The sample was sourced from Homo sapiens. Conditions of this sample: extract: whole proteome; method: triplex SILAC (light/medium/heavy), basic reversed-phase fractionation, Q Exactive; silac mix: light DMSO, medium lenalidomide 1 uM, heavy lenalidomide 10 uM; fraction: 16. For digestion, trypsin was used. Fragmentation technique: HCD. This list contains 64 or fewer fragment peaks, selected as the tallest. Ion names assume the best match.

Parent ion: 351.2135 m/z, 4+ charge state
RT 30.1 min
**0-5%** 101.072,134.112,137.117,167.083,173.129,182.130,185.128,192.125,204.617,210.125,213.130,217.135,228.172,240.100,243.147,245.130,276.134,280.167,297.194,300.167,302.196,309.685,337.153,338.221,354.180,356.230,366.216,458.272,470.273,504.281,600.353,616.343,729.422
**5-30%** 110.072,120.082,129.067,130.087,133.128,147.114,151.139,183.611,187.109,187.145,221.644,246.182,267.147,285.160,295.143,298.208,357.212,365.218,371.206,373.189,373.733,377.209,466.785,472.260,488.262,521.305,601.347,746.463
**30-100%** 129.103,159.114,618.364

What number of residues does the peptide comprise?
Residue count: 13.

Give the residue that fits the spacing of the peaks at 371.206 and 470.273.
The spacing comes out at 99.067. That corresponds to valine (V), residue mass 99.068.

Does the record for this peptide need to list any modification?
Nope.

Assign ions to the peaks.
mz,ion
147.114,y1
246.182,y2
521.305,y4
618.364,y5
309.685,y5++
746.463,y6
373.733,y6++
466.785,y8++
243.147,b2
371.206,b4
470.273,b5
129.103,y1-H2O
130.087,y1-NH3
228.172,y2-H2O
356.230,y3-H2O
357.212,y3-NH3
504.281,y4-NH3
365.218,y6-NH3++
458.272,y8-NH3++
354.180,b4-NH3
373.189,internal PFQ
472.260,internal PFQV
101.072,immonium Q
120.082,immonium F

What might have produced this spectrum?
NKAGVSVKPFQVK
Certainty: near certain

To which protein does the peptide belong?
DNA topoisomerase 2-beta (TOP2B, Q02880), residues 366 to 378.